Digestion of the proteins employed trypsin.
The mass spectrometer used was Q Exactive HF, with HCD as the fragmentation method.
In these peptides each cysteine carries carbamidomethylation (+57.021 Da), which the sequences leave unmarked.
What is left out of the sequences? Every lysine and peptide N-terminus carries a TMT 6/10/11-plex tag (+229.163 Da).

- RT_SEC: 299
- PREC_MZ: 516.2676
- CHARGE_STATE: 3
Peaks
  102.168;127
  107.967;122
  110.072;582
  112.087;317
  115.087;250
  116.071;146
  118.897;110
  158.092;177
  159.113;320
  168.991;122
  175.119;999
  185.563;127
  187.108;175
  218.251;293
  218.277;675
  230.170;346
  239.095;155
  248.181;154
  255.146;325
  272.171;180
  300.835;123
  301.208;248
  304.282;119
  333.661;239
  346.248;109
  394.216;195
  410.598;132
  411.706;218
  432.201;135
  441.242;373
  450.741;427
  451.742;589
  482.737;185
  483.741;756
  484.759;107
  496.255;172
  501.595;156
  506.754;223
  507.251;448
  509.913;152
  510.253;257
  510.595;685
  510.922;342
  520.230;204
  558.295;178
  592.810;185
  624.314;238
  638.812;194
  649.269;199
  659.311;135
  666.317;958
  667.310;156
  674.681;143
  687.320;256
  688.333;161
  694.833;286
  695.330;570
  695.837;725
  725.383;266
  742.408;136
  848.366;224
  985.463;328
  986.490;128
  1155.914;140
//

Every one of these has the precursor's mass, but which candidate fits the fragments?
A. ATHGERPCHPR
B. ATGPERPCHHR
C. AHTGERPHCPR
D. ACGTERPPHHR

C. b and y ions matched in the spectrum: 8 for A, 2 for B, 10 for C and 2 for D.

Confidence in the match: 99%
Fragment annotation: {"y1": 175.119, "y5": 666.317, "parent-NH3^3": 510.595, "imm H": 110.072, "b6^2": 441.242, "cleaved tag": 230.170, "y2-NH3": 255.146, "imm R-NH3": 112.087, "b5": 725.383, "parent-H2O^3": 510.253, "b1": 301.208, "y5^2": 333.661, "y6^2": 411.706, "y2": 272.171, "b8^2": 558.295, "y1-NH3": 158.092, "y3": 432.201}